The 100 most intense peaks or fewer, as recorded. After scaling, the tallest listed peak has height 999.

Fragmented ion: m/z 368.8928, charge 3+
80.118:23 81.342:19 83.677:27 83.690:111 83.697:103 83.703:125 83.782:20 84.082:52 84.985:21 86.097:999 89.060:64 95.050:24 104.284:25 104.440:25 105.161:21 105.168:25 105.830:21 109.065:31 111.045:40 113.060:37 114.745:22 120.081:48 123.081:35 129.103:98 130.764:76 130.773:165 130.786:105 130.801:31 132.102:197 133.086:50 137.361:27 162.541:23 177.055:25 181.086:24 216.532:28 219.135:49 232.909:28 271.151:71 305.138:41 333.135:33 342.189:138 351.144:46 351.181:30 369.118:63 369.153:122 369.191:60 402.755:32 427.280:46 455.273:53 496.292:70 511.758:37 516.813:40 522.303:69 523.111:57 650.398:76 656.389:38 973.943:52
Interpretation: NRALKRFSL, 99%
Formula: C49H85N17O12
Matched intensity: 45%
Cleavages seen: 6 of 8
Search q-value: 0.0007
Organism: Homo sapiens
Assigned peaks:
imm. L/I: 86.10
y1: 132.10
b3: 342.19
y5: 650.40
b2: 271.15
y4: 522.30
b4: 455.27
imm. K-NH3: 84.08
y2: 219.14
imm. F: 120.08
a4: 427.28

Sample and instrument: The sample was prepared from Homo sapiens. Recorded for this sample: material: leukemic blasts; clinical group: acute myeloid leukemia; extract: MHC class I peptides. No protease step here; the peptides were measured undigested. Analysis was carried out on Q Exactive HF.